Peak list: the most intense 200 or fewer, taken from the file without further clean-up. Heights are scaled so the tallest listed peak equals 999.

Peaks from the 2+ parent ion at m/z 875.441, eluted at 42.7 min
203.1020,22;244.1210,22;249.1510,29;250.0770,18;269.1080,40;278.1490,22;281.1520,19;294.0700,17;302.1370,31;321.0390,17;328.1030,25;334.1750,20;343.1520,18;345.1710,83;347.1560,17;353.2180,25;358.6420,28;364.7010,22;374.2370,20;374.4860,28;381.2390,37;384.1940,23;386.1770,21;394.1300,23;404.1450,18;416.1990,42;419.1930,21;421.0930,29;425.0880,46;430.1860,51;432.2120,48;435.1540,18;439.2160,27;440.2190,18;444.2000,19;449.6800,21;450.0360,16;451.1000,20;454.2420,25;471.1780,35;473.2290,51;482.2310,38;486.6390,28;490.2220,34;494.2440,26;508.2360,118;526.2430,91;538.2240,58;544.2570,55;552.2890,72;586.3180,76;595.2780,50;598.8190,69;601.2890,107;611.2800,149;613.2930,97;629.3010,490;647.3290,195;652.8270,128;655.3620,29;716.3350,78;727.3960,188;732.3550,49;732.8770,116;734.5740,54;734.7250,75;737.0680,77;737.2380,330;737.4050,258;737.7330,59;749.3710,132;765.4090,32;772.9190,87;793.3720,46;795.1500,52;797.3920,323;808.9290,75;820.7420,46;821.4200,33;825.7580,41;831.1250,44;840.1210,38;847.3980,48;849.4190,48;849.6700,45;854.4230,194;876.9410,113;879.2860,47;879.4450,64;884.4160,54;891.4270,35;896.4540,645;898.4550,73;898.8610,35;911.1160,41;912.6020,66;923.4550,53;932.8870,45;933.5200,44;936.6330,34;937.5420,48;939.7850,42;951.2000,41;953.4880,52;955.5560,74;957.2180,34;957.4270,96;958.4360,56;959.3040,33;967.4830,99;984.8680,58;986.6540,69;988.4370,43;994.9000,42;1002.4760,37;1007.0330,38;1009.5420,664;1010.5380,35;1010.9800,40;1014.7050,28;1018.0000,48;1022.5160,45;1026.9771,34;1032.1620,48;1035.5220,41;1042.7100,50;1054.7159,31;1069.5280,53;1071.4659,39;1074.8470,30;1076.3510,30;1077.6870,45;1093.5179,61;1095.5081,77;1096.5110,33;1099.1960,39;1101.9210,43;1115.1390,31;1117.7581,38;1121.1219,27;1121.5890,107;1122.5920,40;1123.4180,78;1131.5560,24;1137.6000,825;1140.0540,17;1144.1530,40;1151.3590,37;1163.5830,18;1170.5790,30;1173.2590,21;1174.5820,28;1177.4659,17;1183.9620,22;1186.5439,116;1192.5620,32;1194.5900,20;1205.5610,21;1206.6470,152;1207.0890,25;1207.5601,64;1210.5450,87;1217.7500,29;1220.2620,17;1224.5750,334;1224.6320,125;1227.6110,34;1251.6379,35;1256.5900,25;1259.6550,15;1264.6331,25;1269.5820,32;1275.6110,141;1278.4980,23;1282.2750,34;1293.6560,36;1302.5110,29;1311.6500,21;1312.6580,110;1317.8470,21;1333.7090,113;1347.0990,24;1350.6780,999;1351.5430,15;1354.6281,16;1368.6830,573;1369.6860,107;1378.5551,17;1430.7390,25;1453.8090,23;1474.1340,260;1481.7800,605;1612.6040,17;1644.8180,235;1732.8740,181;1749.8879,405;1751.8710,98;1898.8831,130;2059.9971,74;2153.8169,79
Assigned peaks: y2 +YS = 269.1080; y4 +GL = 439.2160; y5 +S = 526.2430; y8 +LQS = 854.4230; y9 +V = 953.4880; y11 +PA = 1121.5890; b5 = 482.2310; b6 +F = 629.3010; b8 +PA = 797.3920; b9 +V = 896.4540; b10 +L = 1009.5420; b11 +Q = 1137.6000; b12 +S = 1224.6320; b13 +S = 1311.6500; b14 +G = 1368.6830; b15 +L = 1481.7800; b16 +Y = 1644.8180; y5-18 = 508.2360; y6-18 = 595.2780; b13-18 = 1293.6560; b13-18^2 = 647.3290; b14-18 = 1350.6780; b15-17^2 = 732.8770; a5 = 454.2420; precursor = 1749.8879; internal GLY = 334.1750; internal SSGL = 345.1710; internal HTF = 386.1770; b10+i = 1010.5380; y11+i = 1122.5920; b14+i = 1369.6860
Proposed sequence: SGVHTFPAVLQSSGLYS
Estimated confidence: very strong, 99%
Monoisotopic mass: 1748.8733 Da | Intensity explained: 45% | Neutral mass: 1748.867 Da | Residues the ladder does not order: S1-T5, P7-A8

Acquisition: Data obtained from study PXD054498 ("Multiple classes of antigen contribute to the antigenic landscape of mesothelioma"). The sample analysed here came from Homo sapiens. Sample details: material: pleural effusion cells; clinical group: epithelioid malignant pleural mesothelioma; extract: HLA class I peptides (W6/32 immunoprecipitation). No protease was used to prepare these peptides. Instrument = Bruker Daltonics timsTOF series.